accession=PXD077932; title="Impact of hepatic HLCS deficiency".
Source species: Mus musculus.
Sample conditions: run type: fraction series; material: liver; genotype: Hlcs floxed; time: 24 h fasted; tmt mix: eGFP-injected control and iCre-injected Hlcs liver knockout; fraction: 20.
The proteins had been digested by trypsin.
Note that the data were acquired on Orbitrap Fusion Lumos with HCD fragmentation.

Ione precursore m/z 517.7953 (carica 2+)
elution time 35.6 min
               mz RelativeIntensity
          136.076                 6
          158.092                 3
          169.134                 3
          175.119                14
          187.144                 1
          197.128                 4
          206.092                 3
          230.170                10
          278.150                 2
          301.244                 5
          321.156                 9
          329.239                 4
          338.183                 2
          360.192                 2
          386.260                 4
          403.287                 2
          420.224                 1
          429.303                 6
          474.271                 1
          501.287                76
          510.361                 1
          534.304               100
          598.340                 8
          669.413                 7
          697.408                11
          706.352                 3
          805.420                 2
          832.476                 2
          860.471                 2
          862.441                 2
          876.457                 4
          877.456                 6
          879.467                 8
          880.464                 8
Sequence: (+229.16)-VGDPVYR
Confidence in the match: very strong
Modifications: a TMT 6/10/11-plex tag on the N-terminus
Theoretical neutral mass: 1033.5759 Da
Bond coverage: 6 of 6
Taxon: Mus musculus
Precursor neutral mass: 1033.576 Da
Order not fixed by the main ion series: none
Ions assigned:
| m/z | ion |
|---|---|
| 175.119 | y1 |
| 338.183 | y2 |
| 534.304 | y4 |
| 706.352 | y6 |
| 329.239 | b1 |
| 386.260 | b2 |
| 501.287 | b3 |
| 598.340 | b4 |
| 697.408 | b5 |
| 860.471 | b6 |
| 158.092 | y1-NH3 |
| 321.156 | y2-NH3 |
| 420.224 | y3-NH3 |
| 301.244 | a1 |
| 669.413 | a5 |
| 832.476 | a6 |
| 169.134 | PV-CO internal |
| 197.128 | PV internal |
| 360.192 | PVY internal |
| 136.076 | imm Y |
| 230.170 | tag ion |